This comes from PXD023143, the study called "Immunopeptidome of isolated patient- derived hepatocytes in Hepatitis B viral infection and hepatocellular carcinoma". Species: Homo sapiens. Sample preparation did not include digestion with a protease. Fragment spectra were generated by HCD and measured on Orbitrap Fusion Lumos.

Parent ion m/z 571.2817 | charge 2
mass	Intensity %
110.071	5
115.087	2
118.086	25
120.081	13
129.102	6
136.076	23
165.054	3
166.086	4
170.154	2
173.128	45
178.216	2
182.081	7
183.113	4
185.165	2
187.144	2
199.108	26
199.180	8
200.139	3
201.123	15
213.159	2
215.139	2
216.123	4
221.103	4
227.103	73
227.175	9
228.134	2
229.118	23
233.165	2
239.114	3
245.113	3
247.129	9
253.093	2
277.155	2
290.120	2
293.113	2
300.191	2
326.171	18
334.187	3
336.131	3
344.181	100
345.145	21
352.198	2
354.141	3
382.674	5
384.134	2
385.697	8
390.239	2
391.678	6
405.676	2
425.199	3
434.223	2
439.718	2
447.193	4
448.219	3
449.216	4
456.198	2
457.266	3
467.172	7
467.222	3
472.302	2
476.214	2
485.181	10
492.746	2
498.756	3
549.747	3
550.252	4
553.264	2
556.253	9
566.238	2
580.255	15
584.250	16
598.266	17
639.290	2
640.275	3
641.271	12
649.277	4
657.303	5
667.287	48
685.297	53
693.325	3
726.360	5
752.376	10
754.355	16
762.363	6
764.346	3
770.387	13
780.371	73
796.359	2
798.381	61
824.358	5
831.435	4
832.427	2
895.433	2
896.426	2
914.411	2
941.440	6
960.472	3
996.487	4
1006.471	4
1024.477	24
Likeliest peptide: SLMDHTIPEV [firm, 99%]
Calculated monoisotopic mass: 1140.5485 Da; Matched intensity: 70%; Backbone bonds with an ion: 7 of 9; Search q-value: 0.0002; Protein's organism: Homo sapiens; Order taken from the database: S1-L2, M3-D4
Annotated peaks: 110.071 = imm. H; 118.086 = y1; 173.128 = a2; 183.113 = b2-H2O; 187.144 = internal TI-CO; 199.108 = internal PE-CO; 201.123 = b2; 215.139 = internal TI; 221.103 = internal HT-H2O; 227.103 = internal PE; 229.118 = y2-H2O; 239.114 = internal HT; 247.129 = y2; 253.093 = internal DH; 326.171 = y3-H2O; 334.187 = internal HTI-H2O; 336.131 = internal DHT-H2O; 344.181 = y3; 352.198 = internal HTI; 354.141 = internal DHT; 384.134 = internal MDH; 447.193 = b4; 448.219 = b8++; 457.266 = y4; 467.222 = internal DHTI; 485.181 = internal MDHT; 556.253 = a5; 566.238 = b5-H2O; 584.250 = b5; 657.303 = a6; 667.287 = b6-H2O; 685.297 = b6; 770.387 = a7; 780.371 = b7-H2O; 798.381 = b7; 895.433 = b8; 941.440 = y8; 996.487 = a9; 1006.471 = b9-H2O; 1024.477 = b9